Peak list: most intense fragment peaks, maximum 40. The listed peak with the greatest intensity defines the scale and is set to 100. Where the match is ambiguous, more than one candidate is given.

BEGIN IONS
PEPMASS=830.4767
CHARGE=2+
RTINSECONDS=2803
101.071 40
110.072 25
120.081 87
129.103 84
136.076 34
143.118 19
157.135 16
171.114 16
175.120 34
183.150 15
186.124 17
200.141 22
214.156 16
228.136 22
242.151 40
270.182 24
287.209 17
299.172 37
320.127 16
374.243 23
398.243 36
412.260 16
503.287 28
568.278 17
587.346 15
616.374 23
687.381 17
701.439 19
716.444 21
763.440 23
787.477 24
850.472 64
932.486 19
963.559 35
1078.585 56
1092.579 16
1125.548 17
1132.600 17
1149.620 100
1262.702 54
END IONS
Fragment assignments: 374.243: y3 +NLK; 503.287: y4 +E; 616.374: y5 +I; 763.440: y6 +F; 850.472: y7 +S; 963.559: y8 +I; 1078.585: y9 +D; 1149.620: y10 +A; 1262.702: y11 +L; 270.182: b3 +VGL; 398.243: b4 +Q; 1132.600: y10-NH3; 687.381: y12-NH3 2+; 129.103: a2; 143.118: internal-GL-CO; 171.114: internal-GL; 200.141: internal-NL-CO; 214.156: internal-LQ-CO; 228.136: internal-NL; 242.151: internal-LQ; 299.172: internal-GLQ; 412.260: internal-GLQL; 101.071: immonium Q; 120.081: immonium F
Proposed sequence: VGLQLADISFIENLK, probability 99%
Modified residues: none
Chemical formula: C76H126N18O23
Monoisotopic mass: 1658.9243 Da
Intensity explained: 74%
Bonds covered: 10 of 14
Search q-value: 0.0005
From protein: Porin (DVU_0799, Q72DY0)
Position in protein: 361-375
Termini: one end was not made by the enzyme
Stretches of unproven order: V1-L3, N13-K15

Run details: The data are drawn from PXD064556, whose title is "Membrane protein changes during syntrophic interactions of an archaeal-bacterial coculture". The study's record names Nitratidesulfovibrio vulgaris str. Hildenborough and Methanococcus maripaludis S2. Sample details: material: whole cells; medium: CCMA medium, anaerobic, 37 °C; time: stationary phase. Digestion enzyme: trypsin. Fragment spectra were generated by HCD and measured on Orbitrap Exploris 480.